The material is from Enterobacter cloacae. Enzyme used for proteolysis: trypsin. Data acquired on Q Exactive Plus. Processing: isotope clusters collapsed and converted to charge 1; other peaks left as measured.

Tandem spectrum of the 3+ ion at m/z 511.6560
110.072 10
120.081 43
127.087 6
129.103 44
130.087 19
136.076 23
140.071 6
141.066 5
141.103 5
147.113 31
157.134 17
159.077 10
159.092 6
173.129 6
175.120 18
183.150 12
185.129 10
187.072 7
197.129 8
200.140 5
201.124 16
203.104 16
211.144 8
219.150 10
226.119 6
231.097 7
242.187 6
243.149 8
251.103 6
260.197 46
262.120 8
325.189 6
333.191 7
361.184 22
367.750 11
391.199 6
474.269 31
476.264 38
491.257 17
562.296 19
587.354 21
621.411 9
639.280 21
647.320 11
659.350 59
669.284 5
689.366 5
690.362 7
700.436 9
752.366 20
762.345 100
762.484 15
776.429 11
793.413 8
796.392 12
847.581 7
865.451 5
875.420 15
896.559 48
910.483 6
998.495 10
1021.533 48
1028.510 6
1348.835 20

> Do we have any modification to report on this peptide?
No modification to report.

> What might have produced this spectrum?
LAPLNKPVLIIGER 0.99

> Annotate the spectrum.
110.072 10 none
120.081 43 none
127.087 6 none
129.103 44 none
130.087 19 none
136.076 23 none
140.071 6 none
141.066 5 none
141.103 5 none
147.113 31 none
157.134 17 a2
159.077 10 none
159.092 6 none
173.129 6 none
175.120 18 y1
183.150 12 none
185.129 10 b2
187.072 7 none
197.129 8 none
200.140 5 none
201.124 16 none
203.104 16 none
211.144 8 none
219.150 10 none
226.119 6 none
231.097 7 none
242.187 6 none
243.149 8 none
251.103 6 none
260.197 46 none
262.120 8 none
325.189 6 none
333.191 7 none
361.184 22 y3
367.750 11 none
391.199 6 none
474.269 31 y4
476.264 38 none
491.257 17 none
562.296 19 none
587.354 21 y5
621.411 9 none
639.280 21 none
647.320 11 none
659.350 59 none
669.284 5 none
689.366 5 none
690.362 7 none
700.436 9 y6
752.366 20 none
762.345 100 none
762.484 15 none
776.429 11 none
793.413 8 none
796.392 12 none
847.581 7 none
865.451 5 none
875.420 15 none
896.559 48 y8
910.483 6 none
998.495 10 none
1021.533 48 none
1028.510 6 none
1348.835 20 y12

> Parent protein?
Phage shock protein operon transcriptional activator (DN595_24265, A0AB37VB56), residues 25 to 38 (shared; other genes: 8).